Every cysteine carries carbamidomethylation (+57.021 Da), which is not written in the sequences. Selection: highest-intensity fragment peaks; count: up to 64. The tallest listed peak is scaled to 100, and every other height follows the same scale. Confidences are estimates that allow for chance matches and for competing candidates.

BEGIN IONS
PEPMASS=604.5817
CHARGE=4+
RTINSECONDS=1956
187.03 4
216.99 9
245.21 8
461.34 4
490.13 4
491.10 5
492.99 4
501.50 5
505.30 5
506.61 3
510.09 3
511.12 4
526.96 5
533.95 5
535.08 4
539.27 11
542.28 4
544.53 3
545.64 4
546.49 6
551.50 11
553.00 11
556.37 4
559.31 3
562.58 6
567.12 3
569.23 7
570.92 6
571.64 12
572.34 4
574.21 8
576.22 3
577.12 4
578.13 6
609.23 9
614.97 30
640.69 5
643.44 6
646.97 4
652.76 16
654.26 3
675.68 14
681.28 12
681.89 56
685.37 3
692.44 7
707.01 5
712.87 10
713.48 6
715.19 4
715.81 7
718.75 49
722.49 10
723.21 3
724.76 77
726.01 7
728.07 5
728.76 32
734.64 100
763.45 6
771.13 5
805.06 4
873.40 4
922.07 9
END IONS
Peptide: DEESLPSQKKQKKVEVAKESK [near certain]
Calculated monoisotopic mass: 2414.3017 Da
Error: -1.6 ppm
Matched intensity: 31%
Cleavages seen: 5 of 20
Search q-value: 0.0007
Protein: Putative ribosome biogenesis protein C8F11.04 (SPAC8F11.04, Q9UT32)
Organism: Schizosaccharomyces pombe
Neutral mass: 2414.298 Da
Stretches of unproven order: D1-E2, P6-K10, Q11-K21
Assigned peaks: 614.97 y16^3; 652.76 y17^3; 681.89 y18^3; 724.76 y19^3; 245.21 b2; 574.21 b5; 571.64 b10^2; 216.99 a2 or y2-NH3

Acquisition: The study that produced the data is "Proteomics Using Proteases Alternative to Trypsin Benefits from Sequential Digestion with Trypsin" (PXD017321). This sample is of Schizosaccharomyces pombe OY26 origin. The sample: strain: oy26; material: whole cell lysate; extract: in-gel digest with AspN. Enzyme: Asp-N. Instrument: LTQ Orbitrap Elite (fragmentation by CID). The fragment scans are low resolution (about ±0.5 m/z).